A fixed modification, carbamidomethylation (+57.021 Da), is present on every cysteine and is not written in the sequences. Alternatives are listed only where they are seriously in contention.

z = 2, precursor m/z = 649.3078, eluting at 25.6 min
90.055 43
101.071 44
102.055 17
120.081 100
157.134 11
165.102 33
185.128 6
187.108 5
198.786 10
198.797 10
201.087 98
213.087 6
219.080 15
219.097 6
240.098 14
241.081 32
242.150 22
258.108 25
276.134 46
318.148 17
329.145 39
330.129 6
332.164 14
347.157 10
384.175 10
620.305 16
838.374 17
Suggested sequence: FQSSAVM[Oxidation]ALQEA (confidence 99%)
Formula: C55H88N14O20S
Theoretical neutral mass: 1296.6020 Da
Mass error: -0.7 ppm
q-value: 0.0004
Measured neutral mass: 1296.601 Da
Specificity: one end was not made by the enzyme
Matched peaks: y1+ (90.06), Q immonium (101.07), E immonium (102.06), F immonium (120.08), internal AL-CO (157.13), internal AL (185.13), y2-H2O+ (201.09), internal M[Oxidation]A (219.08), y2+ (219.10), internal QE-H2O (240.10), internal LQ (242.15), internal QE (258.11), b2+ (276.13), internal AVM[Oxidation] (318.15), y3-H2O+ (329.15), y3-NH3+ (330.13), internal M[Oxidation]AL (332.16), y3+ (347.16), b6+ (620.31), b8+ (838.37)

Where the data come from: This one is from Homo sapiens. Sample conditions: material: neutrophil extracellular trap proteins (nuclease-released); treatment: PMA (phorbol 12-myristate 13-acetate); dose: 50 nM; time: 4 h stimulation; medium: RPMI 1640 with 2% human AB serum. Proteins were subjected to digestion with trypsin. The instrument in this experiment was Q Exactive.